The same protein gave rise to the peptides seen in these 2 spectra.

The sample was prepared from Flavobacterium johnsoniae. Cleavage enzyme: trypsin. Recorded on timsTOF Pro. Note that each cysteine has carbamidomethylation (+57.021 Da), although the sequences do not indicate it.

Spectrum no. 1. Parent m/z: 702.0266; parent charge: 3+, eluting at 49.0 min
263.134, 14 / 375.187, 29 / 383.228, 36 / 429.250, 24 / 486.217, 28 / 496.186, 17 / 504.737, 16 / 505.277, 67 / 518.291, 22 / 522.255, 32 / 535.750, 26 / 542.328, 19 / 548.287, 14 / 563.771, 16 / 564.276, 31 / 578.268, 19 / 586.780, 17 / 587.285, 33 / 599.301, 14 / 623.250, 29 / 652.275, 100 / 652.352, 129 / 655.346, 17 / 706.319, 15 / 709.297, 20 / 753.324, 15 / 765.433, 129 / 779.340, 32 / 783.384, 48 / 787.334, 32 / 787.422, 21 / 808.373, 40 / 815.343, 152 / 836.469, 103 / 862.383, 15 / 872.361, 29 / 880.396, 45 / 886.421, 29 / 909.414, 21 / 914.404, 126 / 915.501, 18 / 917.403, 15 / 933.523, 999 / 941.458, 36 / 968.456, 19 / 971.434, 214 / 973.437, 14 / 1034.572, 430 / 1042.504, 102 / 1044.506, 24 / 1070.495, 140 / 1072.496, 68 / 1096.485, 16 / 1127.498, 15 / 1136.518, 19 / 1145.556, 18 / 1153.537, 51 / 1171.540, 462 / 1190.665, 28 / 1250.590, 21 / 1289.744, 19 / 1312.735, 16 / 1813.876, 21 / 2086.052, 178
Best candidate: YKGDGMYVGVTPALFINMK
Confidence in the match: 99%
Also possible: n/a
Ions assigned: y4 (505.277); y5 (652.352); y6 (765.433); y7 (836.469); y8 (933.523); y9 (1034.572); y11 (1190.665); y12 (1289.744); b6 (652.275); b7 (815.343); b8 (914.404); b9 (971.434); b9++ (486.217); b10 (1070.495); b10++ (535.750); b11 (1171.540); b11-H2O (1153.537); b12-H2O (1250.590); a10 (1042.504); int(TPAL) (383.228); int(PALF) (429.250)

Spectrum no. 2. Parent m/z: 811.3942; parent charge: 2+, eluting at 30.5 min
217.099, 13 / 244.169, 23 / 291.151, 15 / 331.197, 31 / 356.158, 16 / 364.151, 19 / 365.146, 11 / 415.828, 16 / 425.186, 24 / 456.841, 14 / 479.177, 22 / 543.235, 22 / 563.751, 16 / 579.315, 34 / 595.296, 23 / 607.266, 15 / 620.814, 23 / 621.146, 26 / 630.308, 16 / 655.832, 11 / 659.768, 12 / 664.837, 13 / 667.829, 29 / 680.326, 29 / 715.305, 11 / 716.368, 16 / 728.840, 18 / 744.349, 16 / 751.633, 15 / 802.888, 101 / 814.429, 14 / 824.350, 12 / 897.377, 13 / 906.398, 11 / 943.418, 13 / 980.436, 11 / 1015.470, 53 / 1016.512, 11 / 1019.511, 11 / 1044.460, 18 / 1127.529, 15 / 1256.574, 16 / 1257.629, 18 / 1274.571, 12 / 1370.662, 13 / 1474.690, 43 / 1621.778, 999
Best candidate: FSEDKTSTFTFSPK
Confidence in the match: 99%
Also possible: n/a
Ions assigned: y2 (244.169); y3 (331.197); y5 (579.315); y13 (1474.690); b3 (364.151); b4 (479.177); b5 (607.266); y11-H2O++ (620.814); y12-NH3 (1370.662); y13-H2O++ (728.840); b2-H2O (217.099); b10-H2O++ (563.751); b11-NH3 (1274.571); prec-NH3++ (802.888); prec (1621.778)

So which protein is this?
Outer membrane protein beta-barrel domain-containing protein (SAMN05444388_101417, O30488).

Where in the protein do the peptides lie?
FSEDKTSTFTFSPK (40-53), YKGDGMYVGVTPALFINMK (131-149).

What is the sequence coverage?
Coverage 17% (33/194 residues).